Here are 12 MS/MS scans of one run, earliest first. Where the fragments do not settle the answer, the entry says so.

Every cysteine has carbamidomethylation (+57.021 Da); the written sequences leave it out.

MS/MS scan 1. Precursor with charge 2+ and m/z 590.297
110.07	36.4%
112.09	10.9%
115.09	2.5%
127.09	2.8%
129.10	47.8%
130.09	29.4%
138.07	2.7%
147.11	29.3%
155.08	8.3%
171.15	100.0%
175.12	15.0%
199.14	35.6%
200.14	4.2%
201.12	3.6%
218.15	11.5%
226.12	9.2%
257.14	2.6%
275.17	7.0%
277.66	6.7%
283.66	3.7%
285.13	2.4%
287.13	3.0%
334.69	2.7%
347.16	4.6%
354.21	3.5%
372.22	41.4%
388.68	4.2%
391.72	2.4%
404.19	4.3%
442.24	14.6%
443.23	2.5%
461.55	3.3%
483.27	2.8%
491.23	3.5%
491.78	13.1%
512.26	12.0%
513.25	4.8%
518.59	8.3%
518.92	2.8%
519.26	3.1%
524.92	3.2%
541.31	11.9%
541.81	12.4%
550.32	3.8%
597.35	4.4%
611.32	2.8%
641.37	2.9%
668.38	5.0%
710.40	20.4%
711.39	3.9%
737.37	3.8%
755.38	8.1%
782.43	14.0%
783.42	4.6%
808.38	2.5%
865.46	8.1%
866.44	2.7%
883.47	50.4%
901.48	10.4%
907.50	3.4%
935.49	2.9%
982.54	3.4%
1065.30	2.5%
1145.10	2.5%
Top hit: VVTNARS(ph)PGAK 0.99
Fragment matches: 112.09 Imm-R-NH3 | 127.09 internal PG-CO | 129.10 y1-H2O | 130.09 y1-NH3 | 147.11 y1 | 155.08 internal PG | 171.15 a2 | 199.14 b2 | 200.14 y2-H2O | 201.12 y2-NH3 | 218.15 y2 | 226.12 internal PGA | 275.17 y3 | 287.13 internal TNA | 334.69 y7-H3PO4++ | 354.21 y4-H2O | 372.22 y4 | 391.72 y8-H3PO4++ | 442.24 y9-H3PO4++ | 443.23 internal TNAR | 491.23 y9++ | 491.78 y10-H3PO4++ | 541.31 precursor-H3PO4++ | 541.81 precursor-H3PO4++ M+1 | 597.35 y6-H3PO4 | 641.37 b6 | 668.38 y7-H3PO4 | 710.40 b7-H3PO4 | 883.47 y9-H3PO4 | 982.54 y10-H3PO4

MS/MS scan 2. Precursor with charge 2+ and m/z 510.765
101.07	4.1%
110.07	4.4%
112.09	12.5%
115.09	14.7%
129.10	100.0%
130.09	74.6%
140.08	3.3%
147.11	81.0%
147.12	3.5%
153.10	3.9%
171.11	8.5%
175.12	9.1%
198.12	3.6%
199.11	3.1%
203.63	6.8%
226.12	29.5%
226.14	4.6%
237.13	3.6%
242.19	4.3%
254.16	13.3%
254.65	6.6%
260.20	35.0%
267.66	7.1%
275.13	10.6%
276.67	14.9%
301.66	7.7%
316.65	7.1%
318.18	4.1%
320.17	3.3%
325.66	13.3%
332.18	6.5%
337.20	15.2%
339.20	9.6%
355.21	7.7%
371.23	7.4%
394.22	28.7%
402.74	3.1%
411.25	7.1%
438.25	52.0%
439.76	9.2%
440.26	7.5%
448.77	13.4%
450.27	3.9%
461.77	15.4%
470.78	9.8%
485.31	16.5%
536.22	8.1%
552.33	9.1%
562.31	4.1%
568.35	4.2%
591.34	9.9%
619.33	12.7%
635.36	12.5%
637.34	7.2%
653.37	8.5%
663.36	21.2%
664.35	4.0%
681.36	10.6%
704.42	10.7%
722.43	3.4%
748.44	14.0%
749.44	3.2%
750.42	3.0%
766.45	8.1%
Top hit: TPRT(ph)PQLK 0.99
Fragment matches: 101.07 Imm-Q | 112.09 Imm-R-NH3 | 129.10 y1-H2O | 130.09 y1-NH3 | 147.11 y1 | 171.11 a2 | 198.12 internal PQ-CO | 199.11 b2 | 226.12 internal PQ | 242.19 y2-H2O | 254.16 internal PR | 260.20 y2 | 332.18 b6-H3PO4++ | 337.20 b3-H2O | 339.20 internal PQL | 355.21 b3 | 371.23 y3-NH3 | 411.25 y7-H3PO4++ | 438.25 b4-H3PO4 | 461.77 precursor-H3PO4++ | 485.31 y4 | 536.22 b4 | 568.35 y5-H3PO4 | 663.36 b6-H3PO4

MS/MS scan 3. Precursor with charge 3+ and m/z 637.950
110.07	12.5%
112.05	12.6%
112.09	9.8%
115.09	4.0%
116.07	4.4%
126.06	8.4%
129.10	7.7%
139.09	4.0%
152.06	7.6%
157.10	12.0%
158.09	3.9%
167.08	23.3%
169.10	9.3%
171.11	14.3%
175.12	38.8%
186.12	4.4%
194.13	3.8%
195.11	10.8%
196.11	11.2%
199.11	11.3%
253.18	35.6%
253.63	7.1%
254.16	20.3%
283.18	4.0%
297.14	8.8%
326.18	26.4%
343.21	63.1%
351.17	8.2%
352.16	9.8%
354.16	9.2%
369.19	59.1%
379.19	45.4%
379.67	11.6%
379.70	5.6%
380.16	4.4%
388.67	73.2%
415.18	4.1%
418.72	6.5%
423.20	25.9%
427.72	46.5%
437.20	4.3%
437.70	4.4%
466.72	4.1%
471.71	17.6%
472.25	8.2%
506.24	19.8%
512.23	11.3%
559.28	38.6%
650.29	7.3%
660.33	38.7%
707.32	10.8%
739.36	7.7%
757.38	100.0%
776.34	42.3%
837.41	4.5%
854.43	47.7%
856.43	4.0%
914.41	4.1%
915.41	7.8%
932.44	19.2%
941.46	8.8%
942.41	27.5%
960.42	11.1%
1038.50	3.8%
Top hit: RPDHSGGS(ph)PSPPTSEPAR 0.99
Fragment matches: 110.07 Imm-H | 112.09 Imm-R-NH3 | 158.09 y1-NH3 | 169.10 internal PA | 171.11 internal PT-CO | 175.12 y1 | 195.11 internal PP | 199.11 internal PT | 253.63 b4++ | 254.16 b2 | 297.14 b5++ | 326.18 y3-NH3 | 343.21 y3 | 351.17 b3-H2O | 352.16 b3-NH3 | 354.16 b7++ | 369.19 b3 | 379.19 y7++ | 388.67 b8-H3PO4++ | 415.18 internal PTSE | 418.72 y8-H2O++ | 427.72 y8++ | 437.20 b9-H3PO4++ | 437.70 b9-H3PO4++ M+1 | 472.25 y4 | 506.24 b4 | 512.23 internal PPTSE | 559.28 y5 | 650.29 b6 | 660.33 y6 | 707.32 b7 | 739.36 y7-H2O | 757.38 y7 | 776.34 b8-H3PO4 | 837.41 y8-NH3 | 854.43 y8 | 941.46 y9 | 960.42 b10-H3PO4

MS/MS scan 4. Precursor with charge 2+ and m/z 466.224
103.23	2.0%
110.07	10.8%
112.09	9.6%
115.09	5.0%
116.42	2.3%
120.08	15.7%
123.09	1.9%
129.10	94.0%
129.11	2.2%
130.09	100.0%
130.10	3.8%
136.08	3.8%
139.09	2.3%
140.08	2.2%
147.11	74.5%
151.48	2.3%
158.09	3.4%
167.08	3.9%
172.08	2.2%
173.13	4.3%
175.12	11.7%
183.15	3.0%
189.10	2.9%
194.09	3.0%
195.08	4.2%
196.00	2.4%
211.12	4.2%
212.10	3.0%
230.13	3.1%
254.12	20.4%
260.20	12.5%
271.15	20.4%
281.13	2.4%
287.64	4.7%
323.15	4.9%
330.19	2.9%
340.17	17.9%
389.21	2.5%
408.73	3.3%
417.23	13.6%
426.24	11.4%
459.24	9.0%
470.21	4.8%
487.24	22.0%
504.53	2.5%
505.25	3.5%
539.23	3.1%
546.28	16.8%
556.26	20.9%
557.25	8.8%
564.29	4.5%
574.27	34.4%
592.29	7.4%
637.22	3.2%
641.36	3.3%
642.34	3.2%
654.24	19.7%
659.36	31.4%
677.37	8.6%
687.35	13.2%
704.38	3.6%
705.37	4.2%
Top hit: NRS(ph)FSLK 0.95
Fragment matches: 112.09 Imm-R-NH3 | 120.08 Imm-F | 129.10 y1-H2O | 130.09 y1-NH3 | 147.11 y1 | 254.12 b2-NH3 | 260.20 y2 | 271.15 b2 | 287.64 b5-H3PO4++ | 340.17 b3-H3PO4 | 417.23 precursor-H3PO4++ | 487.24 b4-H3PO4 | 574.27 b5-H3PO4 | 654.24 b5-H2O | 687.35 b6-H3PO4

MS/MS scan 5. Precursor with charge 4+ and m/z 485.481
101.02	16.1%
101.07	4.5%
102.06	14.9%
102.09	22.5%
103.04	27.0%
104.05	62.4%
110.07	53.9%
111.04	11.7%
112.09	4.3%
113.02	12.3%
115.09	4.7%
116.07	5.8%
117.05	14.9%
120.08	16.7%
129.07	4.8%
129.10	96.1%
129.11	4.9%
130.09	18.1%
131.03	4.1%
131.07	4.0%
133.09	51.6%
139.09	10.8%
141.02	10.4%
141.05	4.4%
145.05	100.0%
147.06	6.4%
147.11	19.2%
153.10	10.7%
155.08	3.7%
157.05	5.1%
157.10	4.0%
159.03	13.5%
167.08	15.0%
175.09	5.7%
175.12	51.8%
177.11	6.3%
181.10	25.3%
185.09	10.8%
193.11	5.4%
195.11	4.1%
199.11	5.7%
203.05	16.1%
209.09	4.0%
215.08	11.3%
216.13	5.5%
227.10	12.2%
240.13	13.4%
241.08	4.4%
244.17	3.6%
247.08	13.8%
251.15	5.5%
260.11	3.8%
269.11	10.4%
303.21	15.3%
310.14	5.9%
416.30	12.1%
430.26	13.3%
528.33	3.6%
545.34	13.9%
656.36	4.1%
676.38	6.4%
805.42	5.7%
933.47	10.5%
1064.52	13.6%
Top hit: MT(ph)PSKIHMQEMELKR 0.85; else MTPS(ph)KIHMQEMELKR 0.15
Fragment matches, assuming the first: 101.07 Imm-Q | 102.06 Imm-E | 104.05 Imm-M | 110.07 Imm-H | 112.09 Imm-R-NH3 | 175.12 y1 | 215.08 b2-H3PO4 | 303.21 y2 | 416.30 y3 | 545.34 y4 | 676.38 y5 | 805.42 y6 | 933.47 y7 | 1064.52 y8

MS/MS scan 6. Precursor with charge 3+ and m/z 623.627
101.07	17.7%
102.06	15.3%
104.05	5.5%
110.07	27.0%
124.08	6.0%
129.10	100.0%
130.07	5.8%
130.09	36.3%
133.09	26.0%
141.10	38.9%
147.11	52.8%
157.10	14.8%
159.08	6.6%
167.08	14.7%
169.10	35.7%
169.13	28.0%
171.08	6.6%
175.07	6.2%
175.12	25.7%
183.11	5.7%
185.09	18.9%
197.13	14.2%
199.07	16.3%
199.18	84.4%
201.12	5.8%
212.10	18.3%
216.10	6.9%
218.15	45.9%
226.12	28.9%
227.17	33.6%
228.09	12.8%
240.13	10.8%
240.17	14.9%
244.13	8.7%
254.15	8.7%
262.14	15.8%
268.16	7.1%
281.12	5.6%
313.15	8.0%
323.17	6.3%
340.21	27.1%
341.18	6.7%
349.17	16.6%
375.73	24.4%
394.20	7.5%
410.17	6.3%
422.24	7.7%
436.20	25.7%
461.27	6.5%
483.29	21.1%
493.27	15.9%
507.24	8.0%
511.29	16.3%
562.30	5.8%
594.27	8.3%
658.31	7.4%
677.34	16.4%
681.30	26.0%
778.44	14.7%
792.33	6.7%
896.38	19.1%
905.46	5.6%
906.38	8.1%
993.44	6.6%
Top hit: APVGSVVS(ph)VPSQSSASSDK 0.95
Fragment matches: 101.07 Imm-Q | 129.10 y1-H2O | 130.09 y1-NH3 | 141.10 a2 | 147.11 y1 | 169.10 b2 | 240.17 a3 | 244.13 y2-H2O | 254.15 internal PVG | 262.14 y2 | 268.16 b3 | 313.15 internal PSQ | 341.18 internal PVGS | 349.17 y3 | 394.20 b5-H2O | 436.20 y4 | 483.29 a6 | 493.27 b6-H2O | 507.24 y5 | 511.29 b6 | 594.27 y6 | 681.30 y7 | 778.44 b9-H3PO4 | 792.33 y8-NH3 | 896.38 y9 | 993.44 y10

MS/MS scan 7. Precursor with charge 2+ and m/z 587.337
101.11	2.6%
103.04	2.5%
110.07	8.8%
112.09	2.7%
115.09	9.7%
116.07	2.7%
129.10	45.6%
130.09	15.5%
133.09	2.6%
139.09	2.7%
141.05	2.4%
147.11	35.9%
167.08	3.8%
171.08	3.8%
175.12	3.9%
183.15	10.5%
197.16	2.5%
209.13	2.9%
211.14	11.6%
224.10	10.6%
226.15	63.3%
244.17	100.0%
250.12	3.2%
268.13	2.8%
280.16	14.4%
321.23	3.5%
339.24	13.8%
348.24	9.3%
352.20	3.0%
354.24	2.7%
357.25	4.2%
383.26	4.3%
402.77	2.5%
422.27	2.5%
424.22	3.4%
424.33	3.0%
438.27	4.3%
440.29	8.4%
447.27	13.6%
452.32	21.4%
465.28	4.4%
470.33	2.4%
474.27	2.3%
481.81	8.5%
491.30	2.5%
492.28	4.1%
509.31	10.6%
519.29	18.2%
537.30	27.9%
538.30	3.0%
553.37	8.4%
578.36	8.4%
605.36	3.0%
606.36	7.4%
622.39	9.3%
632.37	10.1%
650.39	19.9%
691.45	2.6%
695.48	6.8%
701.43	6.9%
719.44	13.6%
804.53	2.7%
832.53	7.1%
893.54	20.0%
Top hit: IPS(ph)TPKLIPK 0.70; else IPST(ph)PKLIPK 0.25
Fragment matches, assuming the first: 101.11 Imm-K | 129.10 y1-H2O | 130.09 y1-NH3 | 147.11 y1 | 183.15 a2 | 211.14 b2 | 226.15 y2-H2O | 244.17 y2 | 280.16 b3-H3PO4 | 339.24 y3-H2O | 348.24 y6++ | 357.25 y3 | 440.29 internal TPKL | 452.32 y4-H2O | 470.33 y4 | 481.81 y9-H3PO4++ | 606.36 b6-H3PO4 | 695.48 y6 | 719.44 b7-H3PO4 | 832.53 b8-H3PO4

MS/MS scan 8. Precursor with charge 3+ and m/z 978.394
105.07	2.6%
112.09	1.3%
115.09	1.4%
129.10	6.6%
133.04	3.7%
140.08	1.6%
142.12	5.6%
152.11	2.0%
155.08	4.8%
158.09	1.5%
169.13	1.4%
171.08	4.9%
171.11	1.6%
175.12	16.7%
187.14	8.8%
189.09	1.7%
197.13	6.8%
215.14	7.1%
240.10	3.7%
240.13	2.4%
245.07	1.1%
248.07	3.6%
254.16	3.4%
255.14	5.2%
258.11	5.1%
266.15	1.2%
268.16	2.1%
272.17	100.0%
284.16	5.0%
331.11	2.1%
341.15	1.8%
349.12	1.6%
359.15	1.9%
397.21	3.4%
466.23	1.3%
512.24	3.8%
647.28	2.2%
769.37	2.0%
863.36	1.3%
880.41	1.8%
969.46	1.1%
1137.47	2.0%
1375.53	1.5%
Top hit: LTSCTPGLEDEKEAS(ph)ENETDMEDPR 0.55; else LTSCT(ph)PGLEDEKEASENETDMEDPR 0.20; else LTS(ph)CTPGLEDEKEASENETDMEDPR 0.10
Fragment matches, assuming the first: 112.09 Imm-R-NH3 | 133.04 Imm-C(cam) | 155.08 internal PG | 158.09 y1-NH3 | 171.08 internal TS-H2O | 171.11 internal GL | 175.12 y1 | 187.14 a2 | 189.09 internal TS | 197.13 b2-H2O | 215.14 b2 | 245.07 internal ED | 248.07 internal SC | 254.16 y2-H2O | 255.14 y2-NH3 | 268.16 internal PGL | 272.17 y2 | 284.16 b3-H2O | 331.11 internal TSC-H2O | 349.12 internal TSC | 397.21 internal PGLE | 512.24 internal PGLED | 647.28 y5 | 863.36 y7

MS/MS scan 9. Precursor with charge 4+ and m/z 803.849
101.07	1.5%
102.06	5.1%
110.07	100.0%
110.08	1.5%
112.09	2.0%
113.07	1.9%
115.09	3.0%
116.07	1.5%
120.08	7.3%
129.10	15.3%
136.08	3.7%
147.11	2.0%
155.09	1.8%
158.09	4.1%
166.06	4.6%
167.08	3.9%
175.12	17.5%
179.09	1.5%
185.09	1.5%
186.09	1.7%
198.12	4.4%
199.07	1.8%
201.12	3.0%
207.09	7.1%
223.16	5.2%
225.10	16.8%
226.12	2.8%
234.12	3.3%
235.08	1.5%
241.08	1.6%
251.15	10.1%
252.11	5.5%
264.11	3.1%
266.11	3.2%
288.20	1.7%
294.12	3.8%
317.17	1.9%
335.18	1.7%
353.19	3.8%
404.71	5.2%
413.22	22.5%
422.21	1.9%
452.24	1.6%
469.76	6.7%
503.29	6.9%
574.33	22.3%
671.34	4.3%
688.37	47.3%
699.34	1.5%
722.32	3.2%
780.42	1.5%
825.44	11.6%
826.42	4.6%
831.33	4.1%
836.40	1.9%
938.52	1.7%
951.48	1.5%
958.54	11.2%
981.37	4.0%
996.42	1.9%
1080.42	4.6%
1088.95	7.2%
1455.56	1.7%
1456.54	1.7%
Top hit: KSHS(ph)ANDSEEFFREDDGGADLHNATNLR 0.55; else KS(ph)HSANDSEEFFREDDGGADLHNATNLR 0.20; else KSHSANDS(ph)EEFFREDDGGADLHNATNLR 0.10
Fragment matches, assuming the first: 102.06 Imm-E | 110.07 Imm-H | 112.09 Imm-R-NH3 | 120.08 Imm-F | 158.09 y1-NH3 | 175.12 y1 | 186.09 internal AN | 198.12 b2-H2O | 207.09 internal SH-H2O | 223.16 internal LH-CO | 225.10 internal SH | 251.15 internal LH | 252.11 internal HN | 288.20 y2 | 335.18 b3-H2O | 353.19 b3 | 404.71 y7-NH3++ | 413.22 y7++ | 422.21 b4-H3PO4 | 469.76 y8++ | 503.29 y4 | 574.33 y5 | 671.34 y6-NH3 | 688.37 y6 | 722.32 b7-H3PO4 | 825.44 y7 | 938.52 y8 | 1080.42 b19++ | 1088.95 b20-H3PO4++

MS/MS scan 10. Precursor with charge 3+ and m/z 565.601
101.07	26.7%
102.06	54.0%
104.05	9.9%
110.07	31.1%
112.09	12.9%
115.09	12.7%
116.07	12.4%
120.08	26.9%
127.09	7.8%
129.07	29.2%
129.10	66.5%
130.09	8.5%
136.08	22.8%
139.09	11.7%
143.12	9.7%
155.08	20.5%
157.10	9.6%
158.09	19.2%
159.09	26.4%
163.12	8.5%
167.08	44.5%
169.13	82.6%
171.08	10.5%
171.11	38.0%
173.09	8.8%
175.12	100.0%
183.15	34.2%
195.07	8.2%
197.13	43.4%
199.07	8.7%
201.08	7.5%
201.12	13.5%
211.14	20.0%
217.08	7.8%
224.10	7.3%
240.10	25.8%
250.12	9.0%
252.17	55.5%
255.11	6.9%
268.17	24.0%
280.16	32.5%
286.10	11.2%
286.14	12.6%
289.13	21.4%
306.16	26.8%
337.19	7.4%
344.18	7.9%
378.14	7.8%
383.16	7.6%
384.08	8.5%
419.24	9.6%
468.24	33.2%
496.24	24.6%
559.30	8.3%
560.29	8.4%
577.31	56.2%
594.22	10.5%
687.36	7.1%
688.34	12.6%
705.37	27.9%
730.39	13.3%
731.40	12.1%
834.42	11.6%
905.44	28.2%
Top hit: SES(ph)PIPVAEQGTLMR 0.95
Fragment matches: 101.07 Imm-Q | 102.06 Imm-E | 104.05 Imm-M | 112.09 Imm-R-NH3 | 158.09 y1-NH3 | 175.12 y1 | 199.07 b2-H2O | 217.08 b2 | 268.17 internal PVA | 286.10 b3-H3PO4 | 289.13 y2-NH3 | 306.16 y2 | 344.18 y6-H2O++ | 378.14 internal S(ph)PI | 383.16 b4-H3PO4 | 384.08 b3 | 419.24 y3 | 496.24 b5-H3PO4 | 559.30 y5-H2O | 560.29 y5-NH3 | 577.31 y5 | 594.22 b5 | 687.36 y6-H2O | 688.34 y6-NH3 | 705.37 y6 | 834.42 y7 | 905.44 y8

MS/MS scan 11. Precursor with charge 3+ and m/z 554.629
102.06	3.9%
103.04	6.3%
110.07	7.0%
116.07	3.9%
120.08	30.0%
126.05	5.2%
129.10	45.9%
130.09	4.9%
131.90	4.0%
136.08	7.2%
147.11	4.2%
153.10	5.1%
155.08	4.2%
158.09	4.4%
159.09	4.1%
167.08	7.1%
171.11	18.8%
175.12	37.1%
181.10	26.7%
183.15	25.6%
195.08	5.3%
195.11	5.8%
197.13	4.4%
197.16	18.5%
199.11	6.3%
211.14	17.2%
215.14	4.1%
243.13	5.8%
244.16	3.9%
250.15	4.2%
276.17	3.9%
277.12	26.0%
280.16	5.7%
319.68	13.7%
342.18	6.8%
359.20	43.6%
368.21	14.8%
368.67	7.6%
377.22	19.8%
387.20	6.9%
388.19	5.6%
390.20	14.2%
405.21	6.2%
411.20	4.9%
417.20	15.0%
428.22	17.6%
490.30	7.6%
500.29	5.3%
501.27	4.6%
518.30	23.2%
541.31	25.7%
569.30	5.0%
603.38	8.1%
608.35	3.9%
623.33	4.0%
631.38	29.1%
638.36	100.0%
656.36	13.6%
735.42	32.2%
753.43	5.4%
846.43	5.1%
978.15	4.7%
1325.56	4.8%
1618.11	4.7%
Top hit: KFELLPTPPLS(ph)PSR 0.99
Fragment matches: 102.06 Imm-E | 120.08 Imm-F | 158.09 y1-NH3 | 171.11 internal PT-CO | 175.12 y1 | 181.10 internal PT-H2O | 183.15 internal LP-CO | 195.11 internal PP | 199.11 internal PT | 211.14 internal LP | 215.14 internal EL-CO | 243.13 internal EL | 276.17 b2 | 277.12 internal FE | 319.68 y6-H3PO4++ | 342.18 y3-NH3 | 359.20 y3 | 368.21 y7-H3PO4++ | 368.67 y6++ | 377.22 a3 | 387.20 b3-H2O | 388.19 b3-NH3 | 390.20 internal FEL | 405.21 b3 | 417.20 y7++ | 428.22 y4-H3PO4 | 490.30 a4 | 500.29 b4-H2O | 501.27 b4-NH3 | 518.30 b4 | 541.31 y5-H3PO4 | 603.38 a5 | 631.38 b5 | 638.36 y6-H3PO4 | 735.42 y7-H3PO4

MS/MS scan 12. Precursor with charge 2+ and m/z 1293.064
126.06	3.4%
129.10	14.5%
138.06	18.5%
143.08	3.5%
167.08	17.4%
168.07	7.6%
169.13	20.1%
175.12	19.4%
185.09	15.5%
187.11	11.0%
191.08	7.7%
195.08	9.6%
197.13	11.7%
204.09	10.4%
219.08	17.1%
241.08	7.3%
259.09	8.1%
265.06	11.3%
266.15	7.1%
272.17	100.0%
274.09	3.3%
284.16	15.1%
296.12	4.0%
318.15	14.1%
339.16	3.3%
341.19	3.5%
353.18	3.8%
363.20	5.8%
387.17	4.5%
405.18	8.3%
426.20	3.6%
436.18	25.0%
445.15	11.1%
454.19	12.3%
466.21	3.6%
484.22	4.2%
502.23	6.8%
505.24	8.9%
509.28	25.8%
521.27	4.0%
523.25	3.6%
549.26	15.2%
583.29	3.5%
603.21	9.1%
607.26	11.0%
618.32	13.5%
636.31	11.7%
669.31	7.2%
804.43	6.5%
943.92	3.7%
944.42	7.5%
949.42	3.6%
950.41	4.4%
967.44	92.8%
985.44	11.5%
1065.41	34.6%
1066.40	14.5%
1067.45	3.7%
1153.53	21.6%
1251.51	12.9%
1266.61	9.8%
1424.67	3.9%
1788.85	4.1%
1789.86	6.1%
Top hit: SMVSPVPS(ph)PTGTISVPNSCPAS(ph)PR 0.90; else SMVSPVPSPT(ph)GTISVPNSCPAS(ph)PR 0.10
Fragment matches, assuming the first: 167.08 internal SP-H2O | 169.13 internal PV-CO | 175.12 y1 | 185.09 internal SP | 187.11 internal VS | 191.08 a2 | 197.13 internal PV | 219.08 b2 | 265.06 internal PS(ph) | 266.15 internal VSP-H2O | 272.17 y2 | 284.16 internal VSP | 318.15 b3 | 341.19 y3-H3PO4 | 387.17 b4-H2O | 405.18 b4 | 484.22 b5-H2O | 502.23 b5 | 509.28 y5-H3PO4 | 583.29 b6-H2O | 607.26 y5 | 669.31 y6-H3PO4 | 943.92 y18-H3PO4++ | 944.42 y18-H3PO4++ M+1 | 967.44 y9-H3PO4 | 1065.41 y9 | 1153.53 y11-H3PO4 | 1251.51 y11 | 1266.61 y12-H3PO4

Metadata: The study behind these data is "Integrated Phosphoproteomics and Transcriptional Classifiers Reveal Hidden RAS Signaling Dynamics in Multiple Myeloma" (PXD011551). In terms of species, the sample is from Homo sapiens. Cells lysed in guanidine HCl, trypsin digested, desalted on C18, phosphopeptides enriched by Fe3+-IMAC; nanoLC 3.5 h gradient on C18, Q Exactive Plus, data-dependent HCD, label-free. Experimental condition: health: multiple myeloma; strain: MM.1S; extract: phosphopeptide enrichment (Fe3+-IMAC). Protease for the digest: trypsin. The measurements used Q Exactive Plus as the mass spectrometer and HCD for fragmentation.